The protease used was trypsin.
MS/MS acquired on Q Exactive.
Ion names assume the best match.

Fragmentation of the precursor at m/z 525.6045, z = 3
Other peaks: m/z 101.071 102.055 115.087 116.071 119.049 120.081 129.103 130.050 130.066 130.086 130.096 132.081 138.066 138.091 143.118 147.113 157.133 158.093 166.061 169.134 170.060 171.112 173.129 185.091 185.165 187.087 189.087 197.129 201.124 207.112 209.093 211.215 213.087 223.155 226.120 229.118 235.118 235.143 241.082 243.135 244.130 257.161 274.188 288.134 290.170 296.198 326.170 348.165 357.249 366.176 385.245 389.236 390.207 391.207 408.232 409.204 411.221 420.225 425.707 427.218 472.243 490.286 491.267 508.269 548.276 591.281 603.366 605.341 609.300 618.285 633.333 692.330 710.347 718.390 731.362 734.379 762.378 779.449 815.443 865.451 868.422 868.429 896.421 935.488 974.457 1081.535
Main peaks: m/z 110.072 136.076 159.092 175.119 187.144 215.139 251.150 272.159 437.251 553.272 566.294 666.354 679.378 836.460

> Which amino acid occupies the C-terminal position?
R, arginine.

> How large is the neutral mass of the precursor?
Multiplying (m/z − 1.00728) by 3 gives a neutral mass of 1573.792 Da.

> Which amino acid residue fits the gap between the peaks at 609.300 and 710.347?
The residue mass of threonine (T) is 101.048, which matches the gap of 101.047.

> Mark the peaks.
y1 at 175.119; y2 at 274.188; y3 at 437.251; y4 at 566.294; y5 at 679.378; y6 at 865.451; y8 at 1081.535; b2 at 251.150; b3 at 366.176; b5 at 609.300; b6 at 710.347; b7 at 896.421; y1-NH3 at 158.093; y2-NH3 at 257.161; y3-NH3 at 420.225; b3-H2O at 348.165; b6-H2O at 692.330; a2 at 223.155; a7 at 868.429; int(LD-CO) at 201.124; int(IE-CO) at 215.139; int(LD) at 229.118; int(IE) at 243.135; int(DK) at 244.130; int(TW) at 288.134; int(LDKD) at 472.243; E immonium at 102.055; H immonium at 110.072; Y immonium at 136.076; W immonium at 159.092

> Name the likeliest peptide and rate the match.
HLDKDTWIEYVR (99%)

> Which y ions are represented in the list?
y1, y2, y3, y4, y5, y6 and y8.

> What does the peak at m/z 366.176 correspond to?
m/z 366.176: b3, the first 3 residues (HLD), charge 1+.

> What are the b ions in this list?
b2, b3, b5, b6 and b7.

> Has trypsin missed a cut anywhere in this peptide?
No cut occurred after K4, so the count is 1.